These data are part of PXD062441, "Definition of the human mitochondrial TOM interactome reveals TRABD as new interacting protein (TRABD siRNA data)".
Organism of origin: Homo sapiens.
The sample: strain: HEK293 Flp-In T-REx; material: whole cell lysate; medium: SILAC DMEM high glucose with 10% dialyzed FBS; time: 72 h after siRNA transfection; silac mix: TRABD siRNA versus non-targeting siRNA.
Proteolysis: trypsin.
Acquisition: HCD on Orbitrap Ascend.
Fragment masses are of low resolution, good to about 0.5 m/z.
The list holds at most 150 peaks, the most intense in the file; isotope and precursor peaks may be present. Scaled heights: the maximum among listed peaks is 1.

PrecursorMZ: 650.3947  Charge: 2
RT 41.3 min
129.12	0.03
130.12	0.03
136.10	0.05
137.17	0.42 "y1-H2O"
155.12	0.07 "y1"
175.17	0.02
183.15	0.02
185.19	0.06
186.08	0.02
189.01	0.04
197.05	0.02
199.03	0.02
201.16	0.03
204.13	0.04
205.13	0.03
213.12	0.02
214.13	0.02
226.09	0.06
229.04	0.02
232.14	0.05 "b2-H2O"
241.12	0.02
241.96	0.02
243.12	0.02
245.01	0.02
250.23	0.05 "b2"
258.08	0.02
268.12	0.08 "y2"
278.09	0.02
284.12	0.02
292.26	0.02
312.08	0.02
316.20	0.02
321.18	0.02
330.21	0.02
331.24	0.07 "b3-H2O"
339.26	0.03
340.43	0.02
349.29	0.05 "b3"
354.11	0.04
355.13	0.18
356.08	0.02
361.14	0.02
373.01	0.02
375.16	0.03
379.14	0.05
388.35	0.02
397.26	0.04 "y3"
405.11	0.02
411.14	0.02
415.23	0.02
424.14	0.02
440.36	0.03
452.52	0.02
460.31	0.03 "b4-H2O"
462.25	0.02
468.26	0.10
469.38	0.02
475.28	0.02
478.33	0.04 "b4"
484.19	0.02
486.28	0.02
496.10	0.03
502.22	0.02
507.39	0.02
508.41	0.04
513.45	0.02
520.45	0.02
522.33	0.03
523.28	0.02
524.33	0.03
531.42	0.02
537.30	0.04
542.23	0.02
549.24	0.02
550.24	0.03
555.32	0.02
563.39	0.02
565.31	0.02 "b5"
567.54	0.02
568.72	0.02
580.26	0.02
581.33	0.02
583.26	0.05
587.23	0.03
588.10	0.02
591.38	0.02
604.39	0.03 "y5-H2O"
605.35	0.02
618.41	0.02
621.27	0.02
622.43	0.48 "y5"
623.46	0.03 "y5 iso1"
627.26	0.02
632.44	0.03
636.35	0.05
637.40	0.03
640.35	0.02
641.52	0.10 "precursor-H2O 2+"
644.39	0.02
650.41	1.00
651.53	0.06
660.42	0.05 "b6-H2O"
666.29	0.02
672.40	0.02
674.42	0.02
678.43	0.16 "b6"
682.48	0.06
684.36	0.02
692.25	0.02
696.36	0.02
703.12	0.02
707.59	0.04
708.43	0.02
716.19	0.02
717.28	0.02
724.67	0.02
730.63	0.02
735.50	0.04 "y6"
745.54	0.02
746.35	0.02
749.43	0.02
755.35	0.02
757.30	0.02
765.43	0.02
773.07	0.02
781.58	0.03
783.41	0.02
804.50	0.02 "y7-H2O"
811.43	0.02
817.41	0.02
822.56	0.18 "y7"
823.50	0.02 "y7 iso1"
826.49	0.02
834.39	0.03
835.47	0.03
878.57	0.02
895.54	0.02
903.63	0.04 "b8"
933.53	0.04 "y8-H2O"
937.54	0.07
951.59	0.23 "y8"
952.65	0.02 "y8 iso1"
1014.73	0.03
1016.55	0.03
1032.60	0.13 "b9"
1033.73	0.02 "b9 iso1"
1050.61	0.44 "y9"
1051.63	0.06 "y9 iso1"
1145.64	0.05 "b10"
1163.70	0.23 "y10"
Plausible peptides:
#1 K[Label:13C(6)15N(2)]LVESLPQEIK[Label:13C(6)15N(2)] (prob. 99%)
Modified residues: a heavy SILAC label on K1 and a heavy SILAC label on K11 | Molecular formula: C46[13C]12H102N10[15N]4O18 | Precursor error: -2.5 ppm | Bonds covered: 9 of 10 | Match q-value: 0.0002 | Protein match: Large ribosomal subunit protein bL12m (MRPL12, P52815) | Position in protein: 163-173 | Species: Homo sapiens